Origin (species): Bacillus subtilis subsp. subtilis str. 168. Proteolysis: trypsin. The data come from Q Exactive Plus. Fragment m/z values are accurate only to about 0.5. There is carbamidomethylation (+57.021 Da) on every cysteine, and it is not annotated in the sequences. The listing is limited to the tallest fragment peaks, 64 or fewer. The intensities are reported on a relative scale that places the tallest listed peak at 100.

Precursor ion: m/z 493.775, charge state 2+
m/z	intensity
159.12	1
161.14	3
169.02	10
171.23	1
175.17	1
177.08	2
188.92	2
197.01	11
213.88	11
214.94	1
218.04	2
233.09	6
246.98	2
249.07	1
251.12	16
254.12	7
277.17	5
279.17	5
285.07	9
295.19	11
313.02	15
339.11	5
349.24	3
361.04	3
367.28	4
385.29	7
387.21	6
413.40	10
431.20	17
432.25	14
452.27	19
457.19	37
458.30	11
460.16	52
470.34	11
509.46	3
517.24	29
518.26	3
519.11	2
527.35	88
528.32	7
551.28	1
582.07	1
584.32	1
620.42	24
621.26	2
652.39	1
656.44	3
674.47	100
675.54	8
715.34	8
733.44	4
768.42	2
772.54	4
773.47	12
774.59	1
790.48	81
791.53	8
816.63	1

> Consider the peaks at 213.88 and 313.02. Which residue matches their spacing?
gap=99.14; residue=valine (V); residue mass=99.07

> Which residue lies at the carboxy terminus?
Arginine (R).

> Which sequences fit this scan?
GGVVFGPTPR
Chance of being right: 99%

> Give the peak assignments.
[(213.88, "b3"), (254.12, "y2-H2O"), (285.07, "a4"), (295.19, "b4-H2O"), (313.02, "b4"), (387.21, "y7++"), (452.27, "y4-H2O"), (460.16, "b5"), (470.34, "y4"), (517.24, "b6"), (518.26, "b6 isotope"), (527.35, "y5"), (528.32, "y5 isotope"), (656.44, "y6-H2O"), (674.47, "y6"), (675.54, "y6 isotope"), (715.34, "b8"), (773.47, "y7"), (774.59, "y7 isotope")]